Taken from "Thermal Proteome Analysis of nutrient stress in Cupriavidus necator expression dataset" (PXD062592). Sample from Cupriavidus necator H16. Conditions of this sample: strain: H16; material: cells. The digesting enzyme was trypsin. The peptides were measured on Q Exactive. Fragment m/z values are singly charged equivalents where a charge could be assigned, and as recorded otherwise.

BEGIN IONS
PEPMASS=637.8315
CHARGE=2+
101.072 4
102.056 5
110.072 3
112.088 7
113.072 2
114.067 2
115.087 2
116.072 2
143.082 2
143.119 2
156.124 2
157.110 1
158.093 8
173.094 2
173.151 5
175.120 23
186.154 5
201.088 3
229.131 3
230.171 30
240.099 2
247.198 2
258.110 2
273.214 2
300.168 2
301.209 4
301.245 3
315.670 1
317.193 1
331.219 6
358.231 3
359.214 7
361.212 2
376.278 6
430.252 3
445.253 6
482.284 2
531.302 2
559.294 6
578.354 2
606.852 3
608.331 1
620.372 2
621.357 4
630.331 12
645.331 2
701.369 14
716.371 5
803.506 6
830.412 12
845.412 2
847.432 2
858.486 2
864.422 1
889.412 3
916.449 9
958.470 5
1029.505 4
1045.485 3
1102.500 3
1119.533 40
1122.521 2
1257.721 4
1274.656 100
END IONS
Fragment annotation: {"175.120": "y1 +R", "317.193": "y3 +AA", "445.253": "y4 +Q", "645.331": "y6 +AE", "716.371": "y7 +A", "845.412": "y8 +E", "916.449": "y9 +A", "359.214": "b1 +[TMT6plex]-E", "430.252": "b2 +A", "559.294": "b3 +E", "630.331": "b4 +A", "701.369": "b5 +A", "830.412": "b6 +E", "958.470": "b7 +Q", "1029.505": "b8 +A", "157.110": "y1-H2O", "158.093": "y1-NH3", "229.131": "y2-NH3", "300.168": "y3-NH3", "331.219": "a1", "531.302": "a3", "1274.656": "parent", "101.072": "immonium Q", "102.056": "immonium E", "112.088": "immonium R-NH3", "230.171": "cleaved tag"}
Assignment: [TMT6plex]-EAEAAEQAAR
Assignment confidence: 99%
Other candidates: nothing close
PTMs: a TMT 6/10/11-plex tag on the N-terminus
Elemental formula: C49[13C]4H88N15[15N]O20
Calculated mass: 1273.6465 Da
Explained intensity: 67%
Cleavages seen: 9 of 9
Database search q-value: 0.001
Precursor neutral mass: 1273.648 Da